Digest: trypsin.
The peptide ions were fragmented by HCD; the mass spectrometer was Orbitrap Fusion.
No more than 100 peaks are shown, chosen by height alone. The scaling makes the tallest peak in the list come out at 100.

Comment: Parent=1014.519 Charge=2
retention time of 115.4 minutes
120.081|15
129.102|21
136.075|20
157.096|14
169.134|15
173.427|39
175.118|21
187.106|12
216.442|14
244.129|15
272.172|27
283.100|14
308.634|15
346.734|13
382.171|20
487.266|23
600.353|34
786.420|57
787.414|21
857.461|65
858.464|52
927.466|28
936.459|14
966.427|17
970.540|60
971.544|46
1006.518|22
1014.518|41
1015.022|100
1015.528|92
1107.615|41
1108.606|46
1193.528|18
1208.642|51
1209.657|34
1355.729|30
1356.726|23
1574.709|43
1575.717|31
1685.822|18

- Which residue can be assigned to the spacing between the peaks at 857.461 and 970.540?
  gap=113.079; residue=leucine or isoleucine (L/I); residue mass=113.084

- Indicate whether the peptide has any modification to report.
  No, none to report.

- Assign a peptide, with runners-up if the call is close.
  - GVSVDSQFTHLAWINTPR (prob. 99%)

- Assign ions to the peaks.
  120.08 F immonium, 129.10 a2, 157.10 b2, 175.12 y1, 187.11 VS internal, 244.13 b3, 272.17 y2, 487.27 y4, 600.35 y5, 786.42 y6, 857.46 y7, 858.46 y7 iso1, 927.47 b17++, 936.46 y16++, 970.54 y8, 971.54 y8 iso1, 1014.52 parent++, 1107.62 y9, 1208.64 y10, 1355.73 y11, 1356.73 y11 iso1, 1685.82 y14

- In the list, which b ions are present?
  b2, b3 and b17.